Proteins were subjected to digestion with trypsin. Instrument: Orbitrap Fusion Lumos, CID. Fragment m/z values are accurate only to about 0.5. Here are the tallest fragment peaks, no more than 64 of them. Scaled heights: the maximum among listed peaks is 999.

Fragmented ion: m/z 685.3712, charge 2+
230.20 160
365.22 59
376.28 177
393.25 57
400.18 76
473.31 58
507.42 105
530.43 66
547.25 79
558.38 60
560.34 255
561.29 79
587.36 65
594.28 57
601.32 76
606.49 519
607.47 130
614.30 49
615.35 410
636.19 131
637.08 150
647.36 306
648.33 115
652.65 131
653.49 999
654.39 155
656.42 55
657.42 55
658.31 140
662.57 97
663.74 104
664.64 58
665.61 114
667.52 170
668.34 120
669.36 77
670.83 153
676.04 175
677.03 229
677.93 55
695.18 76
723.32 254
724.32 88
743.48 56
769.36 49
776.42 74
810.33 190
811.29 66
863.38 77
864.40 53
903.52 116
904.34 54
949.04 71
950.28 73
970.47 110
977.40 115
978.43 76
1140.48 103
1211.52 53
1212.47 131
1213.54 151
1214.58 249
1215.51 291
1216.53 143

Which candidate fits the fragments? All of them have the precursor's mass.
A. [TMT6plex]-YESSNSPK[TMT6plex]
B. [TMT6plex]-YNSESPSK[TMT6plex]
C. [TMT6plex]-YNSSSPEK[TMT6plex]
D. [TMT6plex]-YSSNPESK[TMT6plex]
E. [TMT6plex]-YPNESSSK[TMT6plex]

B, that is, [TMT6plex]-YNSESPSK[TMT6plex].

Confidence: confident
Matched peaks: 365.22 -> a(1), 376.28 -> y(1), 393.25 -> b(1), 560.34 -> y(3), 561.29 -> y(3) iso1, 594.28 -> b(3), 647.36 -> y(4), 648.33 -> y(4) iso1, 723.32 -> b(4), 724.32 -> b(4) iso1, 776.42 -> y(5), 810.33 -> b(5), 811.29 -> b(5) iso1, 863.38 -> y(6), 864.40 -> y(6) iso1, 977.40 -> y(7) or b(7)-NH3